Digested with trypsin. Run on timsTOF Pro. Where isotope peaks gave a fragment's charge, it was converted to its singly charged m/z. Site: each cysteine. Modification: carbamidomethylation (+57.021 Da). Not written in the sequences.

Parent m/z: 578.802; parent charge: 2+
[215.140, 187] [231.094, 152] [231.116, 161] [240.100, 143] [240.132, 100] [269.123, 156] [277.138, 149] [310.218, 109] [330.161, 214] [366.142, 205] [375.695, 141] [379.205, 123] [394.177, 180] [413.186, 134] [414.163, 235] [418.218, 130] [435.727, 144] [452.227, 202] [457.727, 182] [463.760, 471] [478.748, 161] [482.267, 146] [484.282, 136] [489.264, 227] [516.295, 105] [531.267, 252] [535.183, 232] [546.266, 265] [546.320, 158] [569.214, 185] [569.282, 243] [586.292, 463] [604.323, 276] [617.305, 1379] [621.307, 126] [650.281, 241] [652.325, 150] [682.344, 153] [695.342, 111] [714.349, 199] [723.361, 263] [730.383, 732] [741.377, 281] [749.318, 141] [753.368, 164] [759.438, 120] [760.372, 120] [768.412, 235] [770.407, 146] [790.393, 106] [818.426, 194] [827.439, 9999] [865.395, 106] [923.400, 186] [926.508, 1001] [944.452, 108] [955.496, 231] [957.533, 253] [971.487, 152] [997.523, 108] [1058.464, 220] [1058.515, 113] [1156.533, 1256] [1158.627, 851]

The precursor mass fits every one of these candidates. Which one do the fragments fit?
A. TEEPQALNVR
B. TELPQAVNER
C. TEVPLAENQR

Candidate C. Matching the b and y ions to the spectrum gives 3 for A, 4 for B and 8 for C.

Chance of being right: 0.99
Annotation: 546.27 (y4), 617.31 (y5), 730.38 (y6), 827.44 (y7), 926.51 (y8), 463.76 (y8++), 231.09 (b2), 330.16 (b3)